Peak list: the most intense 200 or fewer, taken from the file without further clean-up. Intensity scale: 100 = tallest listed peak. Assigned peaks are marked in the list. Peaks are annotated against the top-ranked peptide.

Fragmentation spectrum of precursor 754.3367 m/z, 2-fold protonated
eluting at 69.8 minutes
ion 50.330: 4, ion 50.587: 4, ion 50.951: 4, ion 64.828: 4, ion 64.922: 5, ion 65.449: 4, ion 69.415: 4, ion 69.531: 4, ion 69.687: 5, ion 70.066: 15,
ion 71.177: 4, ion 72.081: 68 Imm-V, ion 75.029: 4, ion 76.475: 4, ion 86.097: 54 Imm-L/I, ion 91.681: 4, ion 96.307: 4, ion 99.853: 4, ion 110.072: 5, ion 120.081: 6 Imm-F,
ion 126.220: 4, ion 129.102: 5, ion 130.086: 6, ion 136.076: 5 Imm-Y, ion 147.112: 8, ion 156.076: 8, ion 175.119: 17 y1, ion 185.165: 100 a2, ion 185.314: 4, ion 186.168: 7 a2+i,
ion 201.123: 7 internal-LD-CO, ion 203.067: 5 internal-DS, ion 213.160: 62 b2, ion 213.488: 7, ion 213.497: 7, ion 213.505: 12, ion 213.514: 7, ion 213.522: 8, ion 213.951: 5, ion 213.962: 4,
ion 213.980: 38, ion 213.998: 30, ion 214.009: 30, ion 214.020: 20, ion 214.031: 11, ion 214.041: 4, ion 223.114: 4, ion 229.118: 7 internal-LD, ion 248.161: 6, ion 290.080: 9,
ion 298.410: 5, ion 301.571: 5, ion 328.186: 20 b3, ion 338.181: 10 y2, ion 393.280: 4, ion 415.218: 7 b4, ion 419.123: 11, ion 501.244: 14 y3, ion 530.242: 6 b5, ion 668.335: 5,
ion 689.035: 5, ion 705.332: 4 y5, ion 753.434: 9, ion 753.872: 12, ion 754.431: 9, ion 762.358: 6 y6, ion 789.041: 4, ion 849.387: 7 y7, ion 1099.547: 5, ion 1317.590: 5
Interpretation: VLDSDESGGFYYR (99%)
Modified residues: none
Chemical formula: C67H94N16O24
Theoretical neutral mass: 1506.6627 Da
Share of listed intensity explained: 51%
Backbone bonds with an ion: 10 of 12
Source protein: 3-isopropylmalate dehydrogenase (CNAG_00450, J9VE48)
Residues: 334-346
Protein's organism: Cryptococcus neoformans
Precursor neutral mass: 1506.659 Da
Order not shown by the fragments: V1-L2, G9-F10

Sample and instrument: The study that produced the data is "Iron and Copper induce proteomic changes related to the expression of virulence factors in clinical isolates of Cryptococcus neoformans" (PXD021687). The sample analysed here came from Cryptococcus neoformans VNI. Recorded for this sample: strain: clinical isolate 2807 (VNI); material: cytoplasmic protein extract of yeast cells; medium: minimal medium. Digestion was done with trypsin. Instrument = Q Exactive HF.